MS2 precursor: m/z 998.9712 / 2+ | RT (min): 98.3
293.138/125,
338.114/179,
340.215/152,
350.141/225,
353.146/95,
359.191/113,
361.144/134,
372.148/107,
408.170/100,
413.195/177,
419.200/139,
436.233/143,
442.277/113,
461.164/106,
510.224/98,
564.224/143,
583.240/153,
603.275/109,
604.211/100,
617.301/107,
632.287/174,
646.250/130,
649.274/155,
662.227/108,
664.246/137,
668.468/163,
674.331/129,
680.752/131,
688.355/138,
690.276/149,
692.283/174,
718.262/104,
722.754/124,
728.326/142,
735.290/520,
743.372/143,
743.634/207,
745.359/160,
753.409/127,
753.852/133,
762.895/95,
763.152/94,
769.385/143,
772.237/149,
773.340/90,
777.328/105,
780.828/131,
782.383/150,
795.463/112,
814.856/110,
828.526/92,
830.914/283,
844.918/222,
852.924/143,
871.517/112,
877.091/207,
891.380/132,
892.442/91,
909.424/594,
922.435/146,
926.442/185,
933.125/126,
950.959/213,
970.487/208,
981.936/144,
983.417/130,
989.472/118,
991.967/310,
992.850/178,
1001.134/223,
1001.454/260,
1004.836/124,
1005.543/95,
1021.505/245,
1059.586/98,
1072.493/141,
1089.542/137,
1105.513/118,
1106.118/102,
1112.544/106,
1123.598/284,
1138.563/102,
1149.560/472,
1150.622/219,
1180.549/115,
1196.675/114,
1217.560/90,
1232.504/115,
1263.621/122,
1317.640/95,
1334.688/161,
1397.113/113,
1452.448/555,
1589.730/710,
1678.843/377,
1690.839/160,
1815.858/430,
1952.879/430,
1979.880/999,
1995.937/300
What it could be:
  AGNYEEALQLYQHAVQY (99%)
Chemical formula: C90H129N23O29 | Calculated mass: 1995.9327 Da | Explained intensity: 13% | Bonds covered: 6 of 16 | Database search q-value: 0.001 | Species: Homo sapiens
Matched peaks: 617.301 is y5 | 646.250 is b6-H2O | 718.262 is b7-NH3 | 728.326 is y6-NH3 | 735.290 is b7 | 745.359 is y6 | 1021.505 is y8 | 1072.493 is b10-NH3 | 1149.560 is y9 | 1815.858 is b16

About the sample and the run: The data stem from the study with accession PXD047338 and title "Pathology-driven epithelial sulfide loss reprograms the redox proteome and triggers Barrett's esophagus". Species of origin: Homo sapiens. Conditions of this sample: material: esophageal biopsy. The proteins were cleaved with trypsin. Source instrument: timsTOF Pro 2.